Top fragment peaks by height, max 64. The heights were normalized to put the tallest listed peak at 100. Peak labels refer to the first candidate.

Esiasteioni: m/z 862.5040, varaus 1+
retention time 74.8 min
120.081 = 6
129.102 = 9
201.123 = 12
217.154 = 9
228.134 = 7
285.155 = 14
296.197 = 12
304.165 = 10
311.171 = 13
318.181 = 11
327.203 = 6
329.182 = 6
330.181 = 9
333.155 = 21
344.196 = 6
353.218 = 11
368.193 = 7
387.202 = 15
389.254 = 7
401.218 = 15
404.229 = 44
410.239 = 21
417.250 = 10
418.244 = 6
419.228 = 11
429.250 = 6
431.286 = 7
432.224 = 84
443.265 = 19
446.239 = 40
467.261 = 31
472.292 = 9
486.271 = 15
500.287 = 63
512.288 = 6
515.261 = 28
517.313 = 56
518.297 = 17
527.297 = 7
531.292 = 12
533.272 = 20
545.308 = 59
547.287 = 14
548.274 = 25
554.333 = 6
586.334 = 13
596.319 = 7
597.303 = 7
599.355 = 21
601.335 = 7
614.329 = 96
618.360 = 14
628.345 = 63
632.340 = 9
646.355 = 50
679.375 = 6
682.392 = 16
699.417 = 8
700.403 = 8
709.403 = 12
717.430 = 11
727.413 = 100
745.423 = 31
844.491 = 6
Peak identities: {"y2": 217.15, "y4": 431.29, "b3": 228.13, "b4": 285.16, "b5": 432.22, "b6": 545.31, "b7": 646.36, "b8": 745.42, "b6-H2O": 527.30, "b7-H2O": 628.35, "b8-H2O": 727.41, "a5": 404.23, "a6": 517.31, "a7": 618.36, "a8": 717.43, "parent-H2O": 844.49, "int(VGF)": 304.17, "int(GFI)": 318.18, "int(VGFI)": 417.25, "int(GFIT)": 419.23, "imm(F)": 120.08}
Sequences that fit: {"GAVGFITVV": "99%"}
Modifications: none
Formula: C41H67N9O11
Calculated mass: 861.4960 Da
Matched intensity: 47%
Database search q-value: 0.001
Protein match: Phosphoinositide 3-kinase regulatory subunit 4 (PIK3R4, Q99570)
Protein positions: 674-682
Observed mass: 861.497 Da
Residues the ladder does not order: G1-V3

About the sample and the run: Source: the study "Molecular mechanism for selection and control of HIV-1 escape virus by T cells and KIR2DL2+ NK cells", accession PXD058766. Species listed for the study: Homo sapiens and Human immunodeficiency virus 1. The sample: strain: CD4.221-C*12:02; material: B lymphoblastoid cells; treatment: HIV-1 NL4-3 PolV472A infection; genotype: virus Pol V472A mutant; time: 3 days post infection; extract: HLA class I peptides (W6/32 immunoprecipitation); fraction: odd fraction pool. Digestion enzyme: none used. The experiment used Q Exactive HF as its mass spectrometer.